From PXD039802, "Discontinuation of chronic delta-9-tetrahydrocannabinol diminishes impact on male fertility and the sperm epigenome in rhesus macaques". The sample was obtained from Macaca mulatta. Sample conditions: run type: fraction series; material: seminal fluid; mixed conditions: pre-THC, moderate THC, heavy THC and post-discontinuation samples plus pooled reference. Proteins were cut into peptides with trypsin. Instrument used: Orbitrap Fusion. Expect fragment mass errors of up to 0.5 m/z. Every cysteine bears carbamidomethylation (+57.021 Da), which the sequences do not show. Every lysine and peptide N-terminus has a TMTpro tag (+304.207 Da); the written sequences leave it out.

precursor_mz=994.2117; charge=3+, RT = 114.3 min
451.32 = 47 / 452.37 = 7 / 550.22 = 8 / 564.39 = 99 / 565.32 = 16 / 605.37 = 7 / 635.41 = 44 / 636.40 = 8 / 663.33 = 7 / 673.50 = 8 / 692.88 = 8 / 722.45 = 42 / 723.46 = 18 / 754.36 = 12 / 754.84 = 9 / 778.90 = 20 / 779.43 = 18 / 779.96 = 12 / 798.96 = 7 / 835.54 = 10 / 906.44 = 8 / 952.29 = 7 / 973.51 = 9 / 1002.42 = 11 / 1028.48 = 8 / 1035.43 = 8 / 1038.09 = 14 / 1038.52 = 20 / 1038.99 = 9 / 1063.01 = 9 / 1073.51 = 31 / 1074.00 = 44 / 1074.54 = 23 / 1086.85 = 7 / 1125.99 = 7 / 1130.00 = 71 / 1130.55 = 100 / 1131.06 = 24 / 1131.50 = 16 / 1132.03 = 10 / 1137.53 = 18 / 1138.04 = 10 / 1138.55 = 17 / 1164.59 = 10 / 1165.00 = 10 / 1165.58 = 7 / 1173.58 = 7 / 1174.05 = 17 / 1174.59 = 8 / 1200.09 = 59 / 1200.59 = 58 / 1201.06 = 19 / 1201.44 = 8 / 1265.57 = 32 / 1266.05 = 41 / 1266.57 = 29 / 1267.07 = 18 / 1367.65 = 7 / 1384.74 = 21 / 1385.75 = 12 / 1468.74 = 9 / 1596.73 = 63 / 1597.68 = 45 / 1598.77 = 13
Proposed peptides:
* IGVVGGCQEYTGAPYFAAISALK | 0.99
Formula: C124[13C]14H216N28[15N]4O38S
Bond coverage: 12 of 22
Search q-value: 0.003
Order not fixed by the main ion series: I1-V4, G6-Y10, G12-A13, P14-F16
Fragment ions: 451.32 y1; 564.39 y2; 635.41 y3; 722.45 y4; 835.54 y5; 906.44 y6; 1384.74 y10; 692.88 y10 2+; 1125.99 y18 2+; 673.50 b4; 1367.65 b10; 1468.74 b11; 1596.73 b13; 1002.42 b16 2+; 1038.09 b17 2+; 1074.00 b18 2+; 1130.55 b19 2+; 1174.05 b20 2+; 1266.05 b22 2+; 754.36 b12-H2O 2+; 1164.59 b20-H2O 2+; 1200.09 b21-H2O 2+; 452.37 y1 isotope; 565.32 y2 isotope; 636.40 y3 isotope; 723.46 y4 isotope; 1385.75 y10 isotope; 1597.68 b13 isotope